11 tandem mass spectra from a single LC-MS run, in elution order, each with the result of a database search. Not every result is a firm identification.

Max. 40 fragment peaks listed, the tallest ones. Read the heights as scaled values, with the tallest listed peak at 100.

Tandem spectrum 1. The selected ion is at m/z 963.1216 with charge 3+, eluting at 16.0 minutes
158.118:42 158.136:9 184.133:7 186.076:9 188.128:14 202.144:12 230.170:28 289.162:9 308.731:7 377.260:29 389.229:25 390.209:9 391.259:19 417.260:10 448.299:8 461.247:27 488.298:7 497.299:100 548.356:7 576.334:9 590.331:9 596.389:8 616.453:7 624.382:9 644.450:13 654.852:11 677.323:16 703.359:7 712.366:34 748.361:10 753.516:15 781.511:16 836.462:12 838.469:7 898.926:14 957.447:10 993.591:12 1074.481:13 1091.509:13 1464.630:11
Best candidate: (tmt)-GK(tmt)HPDGEEDGNSDQSQASEATGGR (high, 99%)
Theoretical neutral mass: 2886.3382 Da | Precursor mass error: +1.7 ppm | Share of listed intensity explained: 64% | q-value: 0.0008 | Observed mass: 2886.343 Da | Stretches of unproven order: G1-K2, P4-D5, G6-E7, G10-D13, Q14-Q16, S18-E19, G22-R24
Annotation:
158.118 42 n/a
158.136 9 n/a
184.133 7 n/a
186.076 9 n/a
188.128 14 n/a
202.144 12 n/a
230.170 28 whole tag
289.162 9 y3
308.731 7 n/a
377.260 29 n/a
389.229 25 n/a
390.209 9 y4
391.259 19 b3++
417.260 10 n/a
448.299 8 n/a
461.247 27 y5
488.298 7 b5-H2O++
497.299 100 b5++
548.356 7 n/a
576.334 9 n/a
590.331 9 b7++
596.389 8 n/a
616.453 7 a2
624.382 9 n/a
644.450 13 b2
654.852 11 b8++
677.323 16 y7
703.359 7 b9-H2O++
712.366 34 b9++
748.361 10 y8
753.516 15 a3
781.511 16 b3
836.462 12 n/a
838.469 7 n/a
898.926 14 b13++
957.447 10 precursor-NH3+++
993.591 12 b5
1074.481 13 y11-NH3
1091.509 13 y11
1464.630 11 y15

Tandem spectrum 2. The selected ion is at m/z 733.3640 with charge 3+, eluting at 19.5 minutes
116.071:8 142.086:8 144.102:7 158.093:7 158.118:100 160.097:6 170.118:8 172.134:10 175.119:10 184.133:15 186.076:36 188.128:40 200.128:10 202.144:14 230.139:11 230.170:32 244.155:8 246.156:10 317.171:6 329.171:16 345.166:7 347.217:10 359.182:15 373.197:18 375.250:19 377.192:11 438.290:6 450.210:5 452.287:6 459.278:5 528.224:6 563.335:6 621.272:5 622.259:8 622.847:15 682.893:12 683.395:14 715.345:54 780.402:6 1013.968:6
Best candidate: no peptide assigned
Observed mass: 2197.070 Da

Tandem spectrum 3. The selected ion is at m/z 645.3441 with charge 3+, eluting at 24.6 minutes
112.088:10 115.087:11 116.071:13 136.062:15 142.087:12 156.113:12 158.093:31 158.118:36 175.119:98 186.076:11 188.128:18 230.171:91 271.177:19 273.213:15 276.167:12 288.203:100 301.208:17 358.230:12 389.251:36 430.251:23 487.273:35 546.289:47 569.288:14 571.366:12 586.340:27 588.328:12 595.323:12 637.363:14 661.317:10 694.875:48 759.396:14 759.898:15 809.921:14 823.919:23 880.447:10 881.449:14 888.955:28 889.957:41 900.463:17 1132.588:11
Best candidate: (tmt)-AEGVNSK(tmt)EDEELR (high, 99%)
Theoretical neutral mass: 1933.0158 Da | Precursor mass error: -2.8 ppm | Share of listed intensity explained: 63% | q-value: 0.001 | Observed mass: 1933.010 Da | Stretches of unproven order: N5-E8
Annotation:
112.088 10 R-NH3 immonium
115.087 11 n/a
116.071 13 n/a
136.062 15 n/a
142.087 12 n/a
156.113 12 n/a
158.093 31 y1-NH3
158.118 36 n/a
175.119 98 y1
186.076 11 n/a
188.128 18 n/a
230.171 91 whole tag
271.177 19 y2-NH3
273.213 15 a1
276.167 12 n/a
288.203 100 y2
301.208 17 b1
358.230 12 n/a
389.251 36 n/a
430.251 23 b2
487.273 35 b3
546.289 47 y4
569.288 14 n/a
571.366 12 n/a
586.340 27 b4
588.328 12 n/a
595.323 12 n/a
637.363 14 b8++
661.317 10 y5
694.875 48 b9++
759.396 14 b10++
759.898 15 b10++ M+1
809.921 14 n/a
823.919 23 b11++
880.447 10 n/a
881.449 14 n/a
888.955 28 n/a
889.957 41 n/a
900.463 17 n/a
1132.588 11 n/a

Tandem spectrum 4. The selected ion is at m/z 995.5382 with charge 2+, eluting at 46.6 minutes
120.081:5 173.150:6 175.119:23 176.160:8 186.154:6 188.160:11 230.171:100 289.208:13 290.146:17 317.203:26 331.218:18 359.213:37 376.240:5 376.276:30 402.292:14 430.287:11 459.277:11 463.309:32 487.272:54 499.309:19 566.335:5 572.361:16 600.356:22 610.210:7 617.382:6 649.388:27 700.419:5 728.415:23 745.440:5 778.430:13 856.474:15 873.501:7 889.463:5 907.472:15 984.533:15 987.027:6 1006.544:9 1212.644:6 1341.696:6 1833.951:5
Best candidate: (tmt)-EQLQQQVEEWSK(tmt) (high, 99%)
Theoretical neutral mass: 1989.0573 Da | Precursor mass error: +2.3 ppm | Share of listed intensity explained: 70% | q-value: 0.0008 | Observed mass: 1989.062 Da | Stretches of unproven order: none
Annotation:
120.081 5 n/a
173.150 6 n/a
175.119 23 n/a
176.160 8 n/a
186.154 6 n/a
188.160 11 n/a
230.171 100 whole tag
289.208 13 n/a
290.146 17 n/a
317.203 26 n/a
331.218 18 a1
359.213 37 b1
376.240 5 n/a
376.276 30 y1
402.292 14 n/a
430.287 11 n/a
459.277 11 a2
463.309 32 y2
487.272 54 b2
499.309 19 n/a
566.335 5 n/a
572.361 16 a3
600.356 22 b3
610.210 7 n/a
617.382 6 n/a
649.388 27 y3
700.419 5 a4
728.415 23 b4
745.440 5 n/a
778.430 13 y4
856.474 15 b5
873.501 7 n/a
889.463 5 y5-H2O
907.472 15 y5
984.533 15 b6
987.027 6 precursor-NH3++
1006.544 9 y6
1212.644 6 b8
1341.696 6 b9
1833.951 5 n/a

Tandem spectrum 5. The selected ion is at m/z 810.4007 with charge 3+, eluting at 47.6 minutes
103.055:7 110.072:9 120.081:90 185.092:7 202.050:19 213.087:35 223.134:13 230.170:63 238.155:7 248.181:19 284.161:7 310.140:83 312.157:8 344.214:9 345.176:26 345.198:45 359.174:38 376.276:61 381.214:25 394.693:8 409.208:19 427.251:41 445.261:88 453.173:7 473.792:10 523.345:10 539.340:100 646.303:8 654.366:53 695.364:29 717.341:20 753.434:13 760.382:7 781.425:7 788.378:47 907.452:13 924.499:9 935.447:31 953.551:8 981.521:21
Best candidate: none found
Observed mass: 2428.180 Da

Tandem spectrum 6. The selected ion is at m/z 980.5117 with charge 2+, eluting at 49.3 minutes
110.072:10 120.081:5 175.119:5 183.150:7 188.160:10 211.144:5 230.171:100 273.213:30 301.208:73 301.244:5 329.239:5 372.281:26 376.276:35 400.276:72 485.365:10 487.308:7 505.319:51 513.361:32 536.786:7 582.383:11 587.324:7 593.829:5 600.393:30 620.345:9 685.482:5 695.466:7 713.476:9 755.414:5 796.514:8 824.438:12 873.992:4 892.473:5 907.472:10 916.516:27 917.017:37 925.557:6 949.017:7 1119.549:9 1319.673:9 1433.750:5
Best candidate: (tmt)-AVISLM(ox)EM(ox)GFDEK(tmt) (high, 99%)
Theoretical neutral mass: 1959.0099 Da | Precursor mass error: -0.5 ppm | Share of listed intensity explained: 76% | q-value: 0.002 | Observed mass: 1959.009 Da | Stretches of unproven order: M6-M8, G9-F10
Annotation:
110.072 10 n/a
120.081 5 F immonium
175.119 5 n/a
183.150 7 n/a
188.160 10 n/a
211.144 5 n/a
230.171 100 whole tag
273.213 30 a1
301.208 73 b1
301.244 5 n/a
329.239 5 n/a
372.281 26 a2
376.276 35 y1
400.276 72 b2
485.365 10 a3
487.308 7 y2-H2O
505.319 51 y2
513.361 32 b3
536.786 7 n/a
582.383 11 b4-H2O
587.324 7 n/a
593.829 5 n/a
600.393 30 b4
620.345 9 y3
685.482 5 a5
695.466 7 b5-H2O
713.476 9 b5
755.414 5 n/a
796.514 8 b6-CH4SO
824.438 12 y5
873.992 4 n/a
892.473 5 n/a
907.472 10 y6-CH4SO
916.516 27 n/a
917.017 37 n/a
925.557 6 b7-CH4SO
949.017 7 n/a
1119.549 9 n/a
1319.673 9 n/a
1433.750 5 n/a

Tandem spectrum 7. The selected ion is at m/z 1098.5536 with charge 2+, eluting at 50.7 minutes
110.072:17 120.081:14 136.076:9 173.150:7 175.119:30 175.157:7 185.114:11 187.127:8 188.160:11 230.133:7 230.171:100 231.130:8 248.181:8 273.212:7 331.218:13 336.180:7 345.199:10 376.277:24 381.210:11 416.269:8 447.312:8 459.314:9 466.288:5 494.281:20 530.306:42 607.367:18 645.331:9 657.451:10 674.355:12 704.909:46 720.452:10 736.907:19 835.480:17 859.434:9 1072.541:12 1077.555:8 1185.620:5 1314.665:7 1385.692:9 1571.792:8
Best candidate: no reliable match
Observed mass: 2195.093 Da

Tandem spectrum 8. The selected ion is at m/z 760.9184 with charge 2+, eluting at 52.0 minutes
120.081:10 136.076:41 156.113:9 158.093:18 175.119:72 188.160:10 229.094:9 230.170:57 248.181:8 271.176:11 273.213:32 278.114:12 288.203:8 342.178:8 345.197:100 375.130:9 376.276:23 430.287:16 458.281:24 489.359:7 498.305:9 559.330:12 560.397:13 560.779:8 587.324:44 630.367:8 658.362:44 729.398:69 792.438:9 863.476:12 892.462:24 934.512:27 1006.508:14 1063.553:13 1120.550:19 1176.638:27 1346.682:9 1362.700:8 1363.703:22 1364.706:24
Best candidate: (tmt)-DLEAAYNNLLR (high, 99%)
Theoretical neutral mass: 1519.8197 Da | Precursor mass error: +1.6 ppm | Share of listed intensity explained: 79% | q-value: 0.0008 | Observed mass: 1519.822 Da | Stretches of unproven order: none
Annotation:
120.081 10 n/a
136.076 41 Y immonium
156.113 9 n/a
158.093 18 y1-NH3
175.119 72 y1
188.160 10 n/a
229.094 9 int. NN
230.170 57 whole tag
248.181 8 n/a
271.176 11 y2-NH3
273.213 32 n/a
278.114 12 int. YN
288.203 8 y2
342.178 8 int. NNL
345.197 100 b1
375.130 9 n/a
376.276 23 n/a
430.287 16 a2
458.281 24 b2
489.359 7 n/a
498.305 9 y4-NH3
559.330 12 a3
560.397 13 n/a
560.779 8 n/a
587.324 44 b3
630.367 8 a4
658.362 44 b4
729.398 69 b5
792.438 9 y6
863.476 12 y7
892.462 24 b6
934.512 27 y8
1006.508 14 b7
1063.553 13 y9
1120.550 19 b8
1176.638 27 y10
1346.682 9 n/a
1362.700 8 n/a
1363.703 22 n/a
1364.706 24 n/a

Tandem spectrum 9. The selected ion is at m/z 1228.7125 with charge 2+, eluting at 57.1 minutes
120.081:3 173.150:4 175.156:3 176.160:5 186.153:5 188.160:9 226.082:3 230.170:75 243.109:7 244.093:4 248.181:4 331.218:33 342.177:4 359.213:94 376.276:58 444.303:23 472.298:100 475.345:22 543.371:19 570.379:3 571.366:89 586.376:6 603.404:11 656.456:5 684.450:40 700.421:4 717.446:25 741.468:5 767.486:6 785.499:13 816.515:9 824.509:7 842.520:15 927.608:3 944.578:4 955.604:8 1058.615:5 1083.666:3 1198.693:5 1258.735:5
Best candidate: (tmt)-ELVLTGLQDSLNQVNQVK(tmt) (high, 99%)
Theoretical neutral mass: 2455.4052 Da | Precursor mass error: +2.1 ppm | Share of listed intensity explained: 94% | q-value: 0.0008 | Observed mass: 2455.410 Da | Stretches of unproven order: S10-L11
Annotation:
120.081 3 n/a
173.150 4 n/a
175.156 3 n/a
176.160 5 n/a
186.153 5 n/a
188.160 9 n/a
226.082 3 n/a
230.170 75 whole tag
243.109 7 int. NQ
244.093 4 int. QD
248.181 4 n/a
331.218 33 a1
342.177 4 int. NQV
359.213 94 b1
376.276 58 y1
444.303 23 a2
472.298 100 b2
475.345 22 y2
543.371 19 a3
570.379 3 n/a
571.366 89 b3
586.376 6 y3-NH3
603.404 11 y3
656.456 5 a4
684.450 40 b4
700.421 4 y4-NH3
717.446 25 y4
741.468 5 n/a
767.486 6 b5-H2O
785.499 13 b5
816.515 9 y5
824.509 7 b6-H2O
842.520 15 b6
927.608 3 a7
944.578 4 y6
955.604 8 b7
1058.615 5 y7
1083.666 3 b8
1198.693 5 b9
1258.735 5 y9

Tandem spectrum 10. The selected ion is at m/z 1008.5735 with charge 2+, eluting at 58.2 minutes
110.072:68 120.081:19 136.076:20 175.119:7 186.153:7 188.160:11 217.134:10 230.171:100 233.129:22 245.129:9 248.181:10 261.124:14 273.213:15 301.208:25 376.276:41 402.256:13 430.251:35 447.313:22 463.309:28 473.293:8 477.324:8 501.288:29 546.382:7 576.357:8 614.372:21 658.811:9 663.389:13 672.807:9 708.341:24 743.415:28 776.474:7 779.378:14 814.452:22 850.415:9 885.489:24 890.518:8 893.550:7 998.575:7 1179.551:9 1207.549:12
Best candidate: (tmt)-AEALEAAIQNLSEAK(tmt) (high, 99%)
Theoretical neutral mass: 2015.1305 Da | Precursor mass error: +1.0 ppm | Share of listed intensity explained: 56% | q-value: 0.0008 | Observed mass: 2015.132 Da | Stretches of unproven order: none
Annotation:
110.072 68 n/a
120.081 19 n/a
136.076 20 n/a
175.119 7 n/a
186.153 7 n/a
188.160 11 n/a
217.134 10 n/a
230.171 100 whole tag
233.129 22 n/a
245.129 9 n/a
248.181 10 n/a
261.124 14 n/a
273.213 15 a1
301.208 25 b1
376.276 41 y1
402.256 13 a2
430.251 35 b2
447.313 22 y2
463.309 28 n/a
473.293 8 a3
477.324 8 n/a
501.288 29 b3
546.382 7 n/a
576.357 8 y3
614.372 21 b4
658.811 9 n/a
663.389 13 y4
672.807 9 n/a
708.341 24 n/a
743.415 28 b5
776.474 7 y5
779.378 14 n/a
814.452 22 b6
850.415 9 n/a
885.489 24 b7
890.518 8 y6
893.550 7 n/a
998.575 7 b8
1179.551 9 n/a
1207.549 12 n/a

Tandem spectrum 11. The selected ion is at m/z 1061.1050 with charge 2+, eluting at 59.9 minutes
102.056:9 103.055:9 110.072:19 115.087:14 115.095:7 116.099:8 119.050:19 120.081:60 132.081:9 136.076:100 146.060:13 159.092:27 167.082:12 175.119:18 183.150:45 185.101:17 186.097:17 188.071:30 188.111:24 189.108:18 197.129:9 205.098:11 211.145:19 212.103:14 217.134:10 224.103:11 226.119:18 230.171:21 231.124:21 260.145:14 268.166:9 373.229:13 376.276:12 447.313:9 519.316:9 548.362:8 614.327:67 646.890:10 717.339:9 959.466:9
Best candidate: (tmt)-DSNGNLELAVAFLTAK(tmt) (fairly high, 90%)
Theoretical neutral mass: 2120.1883 Da | Precursor mass error: +3.4 ppm | Share of listed intensity explained: 18% | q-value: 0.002 | Observed mass: 2120.195 Da | Stretches of unproven order: D1-N5, L6-E7, L8-L13
Annotation:
102.056 9 E immonium
103.055 9 n/a
110.072 19 n/a
115.087 14 n/a
115.095 7 n/a
116.099 8 n/a
119.050 19 n/a
120.081 60 F immonium
132.081 9 n/a
136.076 100 n/a
146.060 13 n/a
159.092 27 n/a
167.082 12 n/a
175.119 18 n/a
183.150 45 n/a
185.101 17 n/a
186.097 17 n/a
188.071 30 n/a
188.111 24 n/a
189.108 18 n/a
197.129 9 n/a
205.098 11 n/a
211.145 19 n/a
212.103 14 n/a
217.134 10 n/a
224.103 11 n/a
226.119 18 n/a
230.171 21 whole tag
231.124 21 n/a
260.145 14 n/a
268.166 9 n/a
373.229 13 n/a
376.276 12 y1
447.313 9 y2
519.316 9 n/a
548.362 8 y3
614.327 67 n/a
646.890 10 n/a
717.339 9 b5
959.466 9 b7

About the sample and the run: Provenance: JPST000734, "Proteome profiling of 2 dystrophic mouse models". The sample under study is from Mus musculus. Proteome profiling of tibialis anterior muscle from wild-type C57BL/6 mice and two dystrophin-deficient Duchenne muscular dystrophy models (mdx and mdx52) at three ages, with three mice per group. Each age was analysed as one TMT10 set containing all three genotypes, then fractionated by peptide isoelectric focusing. Sample details: strain: C57BL/6 background; material: tibialis anterior muscle; health: mixed: healthy and Duchenne muscular dystrophy models; multiplexed genotypes: wild type, mdx, mdx52 (3 mice each); fraction: IEF fraction 33. Digestion: trypsin. How were the spectra acquired? On Q Exactive, using HCD.